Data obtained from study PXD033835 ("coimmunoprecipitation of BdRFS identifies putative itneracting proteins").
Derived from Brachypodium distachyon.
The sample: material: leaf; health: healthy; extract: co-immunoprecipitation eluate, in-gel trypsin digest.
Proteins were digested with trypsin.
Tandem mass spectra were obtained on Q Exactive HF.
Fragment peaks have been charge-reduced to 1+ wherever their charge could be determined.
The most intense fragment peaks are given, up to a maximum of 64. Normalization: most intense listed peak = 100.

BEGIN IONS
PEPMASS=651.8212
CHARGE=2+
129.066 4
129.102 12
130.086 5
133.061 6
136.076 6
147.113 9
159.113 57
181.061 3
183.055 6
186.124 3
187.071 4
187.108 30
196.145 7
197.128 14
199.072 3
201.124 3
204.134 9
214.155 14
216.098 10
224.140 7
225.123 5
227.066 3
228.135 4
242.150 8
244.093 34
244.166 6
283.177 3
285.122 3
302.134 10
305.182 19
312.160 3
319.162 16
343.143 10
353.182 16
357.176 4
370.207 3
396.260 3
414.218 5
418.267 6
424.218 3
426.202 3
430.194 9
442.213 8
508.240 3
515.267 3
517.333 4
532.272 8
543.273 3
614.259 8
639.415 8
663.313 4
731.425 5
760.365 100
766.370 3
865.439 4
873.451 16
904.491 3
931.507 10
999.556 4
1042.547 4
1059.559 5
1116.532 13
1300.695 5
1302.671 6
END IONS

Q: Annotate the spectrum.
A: 147.113 [y1]; 319.162 [y3]; 532.272 [y5]; 663.313 [y6]; 760.365 [y7]; 873.451 [y8]; 1116.532 [y10]; 187.108 [b2]; 302.134 [b3]; 430.194 [b4]; 543.273 [b5]; 129.102 [y1-H2O]; 130.086 [y1-NH3]; 159.113 [a2]; 214.155 [QL-CO internal]; 216.098 [DQ-CO internal]; 242.150 [QL internal]; 244.093 [DQ internal]; 343.143 [PMN internal]; 357.176 [DQL internal]; 442.213 [PMNV internal]; 614.259 [PMNVGD internal]

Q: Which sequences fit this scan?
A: SVDQLPMNVGDK
Conf.: 98%